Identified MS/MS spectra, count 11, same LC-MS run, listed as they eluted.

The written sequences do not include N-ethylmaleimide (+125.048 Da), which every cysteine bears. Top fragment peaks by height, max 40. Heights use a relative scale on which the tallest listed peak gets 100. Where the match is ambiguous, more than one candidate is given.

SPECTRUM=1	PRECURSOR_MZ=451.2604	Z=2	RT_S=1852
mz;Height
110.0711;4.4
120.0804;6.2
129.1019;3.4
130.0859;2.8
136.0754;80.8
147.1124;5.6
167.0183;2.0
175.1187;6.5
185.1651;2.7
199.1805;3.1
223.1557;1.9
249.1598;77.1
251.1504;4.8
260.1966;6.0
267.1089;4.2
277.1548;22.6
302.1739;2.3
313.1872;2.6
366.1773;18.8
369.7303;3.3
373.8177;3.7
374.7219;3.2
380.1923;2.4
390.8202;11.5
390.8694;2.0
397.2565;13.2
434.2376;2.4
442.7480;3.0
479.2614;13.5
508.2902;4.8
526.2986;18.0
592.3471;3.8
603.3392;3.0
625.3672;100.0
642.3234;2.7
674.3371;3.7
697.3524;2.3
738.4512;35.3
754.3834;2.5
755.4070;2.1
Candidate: YLVEHIK (prob. 0.99)
Share of listed intensity explained: 88% | Order not shown by the fragments: none
Annotated peaks: 110.0711: imm. H; 129.1019: y1-H2O; 130.0859: y1-NH3; 136.0754: imm. Y; 147.1124: y1; 223.1557: int HI-CO; 249.1598: a2; 251.1504: int HI; 260.1966: y2; 267.1089: int EH; 277.1548: b2; 313.1872: y5++; 366.1773: int VEH; 369.7303: y6++; 380.1923: int EHI; 397.2565: y3; 442.7480: prec-NH3++; 479.2614: int LVEH; 508.2902: y4-H2O; 526.2986: y4; 625.3672: y5; 642.3234: b5; 738.4512: y6; 755.4070: b6

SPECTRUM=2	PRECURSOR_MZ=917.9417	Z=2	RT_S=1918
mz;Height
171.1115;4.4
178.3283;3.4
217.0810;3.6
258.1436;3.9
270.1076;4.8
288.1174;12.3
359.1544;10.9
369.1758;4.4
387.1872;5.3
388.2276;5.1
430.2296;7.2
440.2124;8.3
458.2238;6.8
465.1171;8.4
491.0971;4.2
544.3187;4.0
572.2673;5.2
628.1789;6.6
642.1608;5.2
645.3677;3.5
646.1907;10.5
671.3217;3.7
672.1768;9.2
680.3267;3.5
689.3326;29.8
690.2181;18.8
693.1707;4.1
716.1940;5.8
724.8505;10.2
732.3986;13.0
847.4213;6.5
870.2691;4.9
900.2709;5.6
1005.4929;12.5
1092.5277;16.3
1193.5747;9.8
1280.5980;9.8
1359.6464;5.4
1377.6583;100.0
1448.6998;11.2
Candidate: VASEAPSTSSADSTGVNVR (prob. 0.99)
Share of listed intensity explained: 77% | Order not shown by the fragments: V1-A2, S10-A11, G15-V16, N17-R19
Annotated peaks: 171.1115: b2; 217.0810: int SE; 258.1436: b3; 270.1076: int ASE-H2O; 288.1174: int ASE; 359.1544: int ASEA; 369.1758: b4-H2O; 387.1872: b4; 388.2276: y3; 430.2296: a5; 440.2124: b5-H2O; 458.2238: b5; 544.3187: y5; 645.3677: y6; 680.3267: y14-H2O++; 689.3326: y14++; 724.8505: y15++; 732.3986: y7; 847.4213: y8; 1005.4929: y10; 1092.5277: y11; 1193.5747: y12; 1280.5980: y13; 1359.6464: y14-H2O; 1377.6583: y14; 1448.6998: y15

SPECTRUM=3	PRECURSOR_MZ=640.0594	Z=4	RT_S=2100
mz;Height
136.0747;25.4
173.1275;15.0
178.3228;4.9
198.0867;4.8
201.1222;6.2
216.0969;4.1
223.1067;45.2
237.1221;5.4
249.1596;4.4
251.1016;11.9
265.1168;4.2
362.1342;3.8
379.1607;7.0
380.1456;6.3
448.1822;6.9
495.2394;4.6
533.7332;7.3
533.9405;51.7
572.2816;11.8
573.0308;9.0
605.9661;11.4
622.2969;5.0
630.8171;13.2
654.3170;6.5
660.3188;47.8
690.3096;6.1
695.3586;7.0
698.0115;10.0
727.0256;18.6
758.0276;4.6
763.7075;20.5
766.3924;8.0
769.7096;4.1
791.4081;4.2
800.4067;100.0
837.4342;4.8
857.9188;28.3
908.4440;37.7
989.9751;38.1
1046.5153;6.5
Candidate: SYQSIYTDPSTRPSHAASISSSSK (prob. 0.90)
Share of listed intensity explained: 87% | Protein's organism: Rhodotorula toruloides | Order not shown by the fragments: S1-Y2, P9-H15, S18-I19, S20-K24
Annotated peaks: 136.0747: imm. Y; 173.1275: int SI-CO; 198.0867: int QS-H2O; 201.1222: int SI; 216.0969: int QS; 223.1067: a2; 237.1221: int YT-CO; 251.1016: b2; 265.1168: int YT; 362.1342: b3-NH3; 379.1607: b3; 380.1456: int YTD; 448.1822: b4-H2O; 495.2394: y5; 533.9405: y16+++; 572.2816: y17+++; 605.9661: y18+++; 660.3188: y19+++; 695.3586: y7; 698.0115: y20+++; 727.0256: y21+++; 766.3924: y8; 769.7096: y22+++; 791.4081: y16-H2O++; 800.4067: y16++; 837.4342: y9; 857.9188: y17++; 908.4440: y18++; 989.9751: y19++; 1046.5153: y20++

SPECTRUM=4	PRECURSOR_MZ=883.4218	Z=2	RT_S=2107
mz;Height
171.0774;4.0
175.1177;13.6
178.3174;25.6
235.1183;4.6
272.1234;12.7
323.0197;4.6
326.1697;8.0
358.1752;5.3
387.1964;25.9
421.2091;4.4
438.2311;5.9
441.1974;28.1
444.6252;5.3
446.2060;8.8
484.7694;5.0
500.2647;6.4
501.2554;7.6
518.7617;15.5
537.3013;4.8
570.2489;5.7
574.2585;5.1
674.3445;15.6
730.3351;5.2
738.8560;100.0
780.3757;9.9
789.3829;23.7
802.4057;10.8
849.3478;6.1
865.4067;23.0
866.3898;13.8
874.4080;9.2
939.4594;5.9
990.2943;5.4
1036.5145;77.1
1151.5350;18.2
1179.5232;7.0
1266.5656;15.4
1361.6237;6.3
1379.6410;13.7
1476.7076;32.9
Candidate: STTPLDDPHQSSIPDR (prob. 0.99)
Share of listed intensity explained: 78% | Protein's organism: Rhodotorula toruloides | Order not shown by the fragments: S1-T2, T3-L5
Annotated peaks: 171.0774: b2-H2O; 175.1177: y1; 235.1183: int PH; 272.1234: b3-H2O; 326.1697: int PLD; 387.1964: y3; 441.1974: int PLDD; 500.2647: b5; 518.7617: y9++; 674.3445: y6; 730.3351: b7; 738.8560: b14++; 780.3757: y14-H2O++; 789.3829: y14++; 802.4057: y7; 874.4080: prec-H2O++; 939.4594: y8; 1036.5145: y9; 1151.5350: y10; 1179.5232: b11; 1266.5656: b12; 1361.6237: b13-H2O; 1379.6410: b13; 1476.7076: b14

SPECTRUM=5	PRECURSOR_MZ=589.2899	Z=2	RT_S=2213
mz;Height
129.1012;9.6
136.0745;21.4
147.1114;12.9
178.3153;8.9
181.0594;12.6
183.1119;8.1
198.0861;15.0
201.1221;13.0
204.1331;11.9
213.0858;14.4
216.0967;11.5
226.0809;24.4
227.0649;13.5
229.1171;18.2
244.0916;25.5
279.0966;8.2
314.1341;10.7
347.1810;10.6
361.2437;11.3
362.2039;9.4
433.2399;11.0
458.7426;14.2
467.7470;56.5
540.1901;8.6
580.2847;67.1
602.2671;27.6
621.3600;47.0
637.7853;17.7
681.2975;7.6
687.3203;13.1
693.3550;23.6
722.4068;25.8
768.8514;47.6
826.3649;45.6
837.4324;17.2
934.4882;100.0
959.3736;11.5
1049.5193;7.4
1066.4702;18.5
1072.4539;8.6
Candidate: QDPDTPYTLK (prob. 0.99)
Share of listed intensity explained: 59% | Order not shown by the fragments: P6-Y7, T8-L9
Annotated peaks: 129.1012: y1-H2O; 136.0745: imm. Y; 147.1114: y1; 213.0858: int DP; 216.0967: a2; 226.0809: b2-H2O; 227.0649: b2-NH3; 244.0916: b2; 314.1341: int PDT; 361.2437: y3; 458.7426: y8-H2O++; 467.7470: y8++; 540.1901: b5-NH3; 580.2847: prec-H2O++; 621.3600: y5; 722.4068: y6; 837.4324: y7; 934.4882: y8; 1049.5193: y9

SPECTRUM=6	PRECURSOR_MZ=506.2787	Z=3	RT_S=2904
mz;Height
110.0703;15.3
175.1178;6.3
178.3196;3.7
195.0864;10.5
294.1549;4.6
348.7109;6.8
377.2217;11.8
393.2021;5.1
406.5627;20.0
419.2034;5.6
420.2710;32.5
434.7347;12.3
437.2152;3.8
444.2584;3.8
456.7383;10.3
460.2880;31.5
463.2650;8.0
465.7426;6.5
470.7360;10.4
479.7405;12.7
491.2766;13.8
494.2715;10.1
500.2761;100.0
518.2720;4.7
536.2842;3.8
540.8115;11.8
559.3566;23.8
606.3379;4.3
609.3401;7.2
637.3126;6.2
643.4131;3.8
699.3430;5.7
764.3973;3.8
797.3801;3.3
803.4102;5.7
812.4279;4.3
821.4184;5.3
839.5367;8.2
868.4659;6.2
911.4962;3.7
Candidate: EGLHVLDGHVSVVR (prob. 0.99)
Share of listed intensity explained: 77% | Order not shown by the fragments: S11-V13
Annotated peaks: 110.0703: imm. H; 175.1178: y1; 195.0864: int GH; 294.1549: int GHV; 348.7109: y6++; 377.2217: y7++; 406.5627: y11+++; 419.2034: b4-H2O; 434.7347: y8++; 437.2152: b4; 444.2584: y12+++; 460.2880: y4; 463.2650: y13+++; 470.7360: b9-H2O++; 479.7405: b9++; 491.2766: y9++; 500.2761: prec-H2O+++; 518.2720: b5-H2O; 536.2842: b5; 540.8115: y10++; 559.3566: y5; 609.3401: y11++; 764.3973: b7; 803.4102: b8-H2O; 821.4184: b8; 868.4659: y8

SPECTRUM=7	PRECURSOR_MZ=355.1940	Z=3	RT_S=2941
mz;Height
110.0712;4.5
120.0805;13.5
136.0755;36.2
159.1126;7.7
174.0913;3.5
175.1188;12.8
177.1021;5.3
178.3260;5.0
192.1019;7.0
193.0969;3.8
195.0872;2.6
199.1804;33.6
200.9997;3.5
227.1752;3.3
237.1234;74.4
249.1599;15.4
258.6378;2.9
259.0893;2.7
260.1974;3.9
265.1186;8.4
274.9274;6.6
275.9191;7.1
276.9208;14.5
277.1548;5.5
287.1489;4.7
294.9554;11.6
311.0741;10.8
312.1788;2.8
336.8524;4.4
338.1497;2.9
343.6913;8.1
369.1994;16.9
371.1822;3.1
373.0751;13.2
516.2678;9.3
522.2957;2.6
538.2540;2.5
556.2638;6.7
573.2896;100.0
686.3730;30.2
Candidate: TYLIGFGHR (prob. 0.99)
Share of listed intensity explained: 76% | Order not shown by the fragments: T1-Y2
Annotated peaks: 110.0712: imm. H; 120.0805: imm. F; 136.0755: imm. Y; 175.1188: y1; 195.0872: int GH; 199.1804: int LI-CO; 227.1752: int LI; 237.1234: a2; 249.1599: int YL-CO; 258.6378: y4++; 265.1186: b2; 277.1548: int YL; 287.1489: y5++; 312.1788: y2; 343.6913: y6++; 369.1994: y3; 516.2678: y4; 556.2638: y5-NH3; 573.2896: y5; 686.3730: y6

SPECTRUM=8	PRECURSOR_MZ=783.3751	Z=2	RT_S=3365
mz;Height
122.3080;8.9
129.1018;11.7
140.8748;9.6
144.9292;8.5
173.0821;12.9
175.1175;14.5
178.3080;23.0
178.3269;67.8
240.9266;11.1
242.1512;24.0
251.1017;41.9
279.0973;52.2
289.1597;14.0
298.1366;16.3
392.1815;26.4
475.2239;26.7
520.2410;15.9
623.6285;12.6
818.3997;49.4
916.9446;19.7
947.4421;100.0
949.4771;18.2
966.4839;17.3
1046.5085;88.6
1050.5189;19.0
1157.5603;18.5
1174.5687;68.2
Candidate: DYIQVETLEGENR (prob. 0.99)
Share of listed intensity explained: 65% | Order not shown by the fragments: D1-Y2, T7-E9, G10-E11
Annotated peaks: 175.1175: y1; 242.1512: int IQ; 251.1017: a2; 279.0973: b2; 289.1597: y2; 392.1815: b3; 475.2239: y4; 520.2410: b4; 818.3997: y7; 947.4421: y8; 1046.5085: y9; 1174.5687: y10

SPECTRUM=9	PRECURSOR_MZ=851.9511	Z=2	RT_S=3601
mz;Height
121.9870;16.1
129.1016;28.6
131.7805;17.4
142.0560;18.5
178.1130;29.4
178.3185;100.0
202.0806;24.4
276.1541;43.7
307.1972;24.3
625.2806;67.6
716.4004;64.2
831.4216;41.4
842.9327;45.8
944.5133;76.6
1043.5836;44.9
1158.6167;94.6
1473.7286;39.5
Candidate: KTESVDVLDAVGSNIR (prob. 0.90)
Share of listed intensity explained: 56% | Order not shown by the fragments: K1-T2, E3-V5, A10-R16
Annotated peaks: 202.0806: int SN; 716.4004: y7; 831.4216: y8; 842.9327: prec-H2O++; 944.5133: y9; 1043.5836: y10; 1158.6167: y11; 1473.7286: y14

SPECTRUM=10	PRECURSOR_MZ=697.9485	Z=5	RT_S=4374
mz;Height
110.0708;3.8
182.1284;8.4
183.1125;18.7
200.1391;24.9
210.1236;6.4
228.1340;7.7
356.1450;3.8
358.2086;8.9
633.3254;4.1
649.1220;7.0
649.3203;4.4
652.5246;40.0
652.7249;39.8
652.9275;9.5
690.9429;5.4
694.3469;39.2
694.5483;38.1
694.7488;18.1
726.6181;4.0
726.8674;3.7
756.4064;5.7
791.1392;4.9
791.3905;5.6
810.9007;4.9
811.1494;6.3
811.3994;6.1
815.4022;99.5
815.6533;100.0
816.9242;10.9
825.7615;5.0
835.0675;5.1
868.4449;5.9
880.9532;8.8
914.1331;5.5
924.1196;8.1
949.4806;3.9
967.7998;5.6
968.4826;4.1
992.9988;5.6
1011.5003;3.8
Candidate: QVPEEYHQTYLLSHQSLEYLRDPLGMPNK (prob. 0.90)
Share of listed intensity explained: 50% | Protein's organism: Rhodotorula toruloides | Order not shown by the fragments: Q1-V2, P3-E4, T9-L12, S16-D22, P23-M26, P27-K29
Annotated peaks: 110.0708: imm. H; 200.1391: a2; 210.1236: b2-H2O; 228.1340: b2; 356.1450: int PEE; 358.2086: y3; 633.3254: y16+++; 652.5246: y27^5; 652.7249: y27^5 iso1; 652.9275: y27^5 iso2; 694.3469: prec-H2O^5; 694.5483: prec-NH3^5; 694.7488: prec-NH3^5 iso1; 756.4064: y7; 816.9242: y14++; 825.7615: y21+++; 868.4449: y22+++; 880.9532: y15++; 914.1331: y23+++; 949.4806: y16++; 968.4826: y24+++; 992.9988: y17++; 1011.5003: y25+++

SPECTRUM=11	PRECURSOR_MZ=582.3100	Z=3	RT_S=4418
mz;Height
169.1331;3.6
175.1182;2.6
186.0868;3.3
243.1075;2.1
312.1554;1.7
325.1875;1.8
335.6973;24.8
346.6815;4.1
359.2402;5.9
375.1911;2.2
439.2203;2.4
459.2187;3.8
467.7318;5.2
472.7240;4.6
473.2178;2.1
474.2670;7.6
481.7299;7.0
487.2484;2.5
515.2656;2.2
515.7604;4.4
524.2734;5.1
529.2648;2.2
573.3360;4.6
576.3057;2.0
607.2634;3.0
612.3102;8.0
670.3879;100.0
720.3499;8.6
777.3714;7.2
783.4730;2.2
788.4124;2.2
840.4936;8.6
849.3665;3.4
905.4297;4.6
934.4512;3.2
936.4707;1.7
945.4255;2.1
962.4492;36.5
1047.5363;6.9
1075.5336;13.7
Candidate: GMRDFIGQGLPVDIAR (prob. 0.99)
Share of listed intensity explained: 84% | Order not shown by the fragments: G1-F5, I14-A15
Annotated peaks: 175.1182: y1; 186.0868: int GQ; 243.1075: int GQG; 312.1554: int PVD; 335.6973: y6++; 359.2402: y3; 472.7240: b9-H2O++; 473.2178: b9-NH3++; 474.2670: y4; 481.7299: b9++; 529.2648: b10-H2O++; 573.3360: y5; 576.3057: prec-H2O+++; 607.2634: b5; 670.3879: y6; 720.3499: b6; 777.3714: b7; 783.4730: y7; 840.4936: y8; 905.4297: b8; 934.4512: a9; 945.4255: b9-NH3; 962.4492: b9; 1047.5363: a10; 1075.5336: b10

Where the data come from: The study covers Yarrowia lipolytica and Rhodotorula toruloides. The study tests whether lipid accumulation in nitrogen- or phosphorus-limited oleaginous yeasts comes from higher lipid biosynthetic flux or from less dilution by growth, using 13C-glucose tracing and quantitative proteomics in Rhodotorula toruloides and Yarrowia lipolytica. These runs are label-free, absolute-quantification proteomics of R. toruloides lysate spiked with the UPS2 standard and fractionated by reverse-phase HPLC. Sample conditions: strain: IFO0880; material: cells; method: label-free data-dependent acquisition, Orbitrap Fusion Lumos. Digestion was done with trypsin. The fragments were produced by HCD.